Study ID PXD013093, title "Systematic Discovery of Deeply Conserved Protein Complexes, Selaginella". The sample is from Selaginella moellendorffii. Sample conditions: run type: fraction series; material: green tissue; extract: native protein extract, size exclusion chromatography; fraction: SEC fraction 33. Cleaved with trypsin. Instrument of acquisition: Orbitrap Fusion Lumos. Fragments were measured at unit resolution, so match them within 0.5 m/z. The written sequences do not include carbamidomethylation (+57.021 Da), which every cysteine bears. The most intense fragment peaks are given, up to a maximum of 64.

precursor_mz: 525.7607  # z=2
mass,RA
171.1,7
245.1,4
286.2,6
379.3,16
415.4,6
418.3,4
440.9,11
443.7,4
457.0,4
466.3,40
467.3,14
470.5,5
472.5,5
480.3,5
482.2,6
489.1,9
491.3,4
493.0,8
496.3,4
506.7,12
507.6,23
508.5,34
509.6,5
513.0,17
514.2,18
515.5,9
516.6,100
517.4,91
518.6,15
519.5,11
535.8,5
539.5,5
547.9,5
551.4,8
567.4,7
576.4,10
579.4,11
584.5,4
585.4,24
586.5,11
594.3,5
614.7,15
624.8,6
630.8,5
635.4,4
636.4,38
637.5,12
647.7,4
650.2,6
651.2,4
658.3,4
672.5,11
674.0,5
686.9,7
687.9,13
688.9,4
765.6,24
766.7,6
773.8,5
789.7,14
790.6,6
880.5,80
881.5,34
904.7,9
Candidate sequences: {"GLDEGISTMK": "99%"}
PTMs: none | Formula: C43H75N11O17S | Error: +0.5 ppm | Intensity explained: 51% | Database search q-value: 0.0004 | Taxon: Selaginella moellendorffii | Measured neutral mass: 1049.507 Da | Order not shown by the fragments: G1-L2, T8-M9
Fragment annotation:
y3 379.3
y4 466.3
y5 579.4
y6 636.4
y7 765.6
y8 880.5
y8²⁺ 440.9
b2 171.1
b3 286.2
b4 415.4
b6 585.4
b7 672.5
b9 904.7
b6-H2O 567.4
precursor-H2O²⁺ 516.6
y4 M+1 467.3
b6 M+1 586.5
y6 M+1 637.5
y7 M+1 766.7
y8 M+1 881.5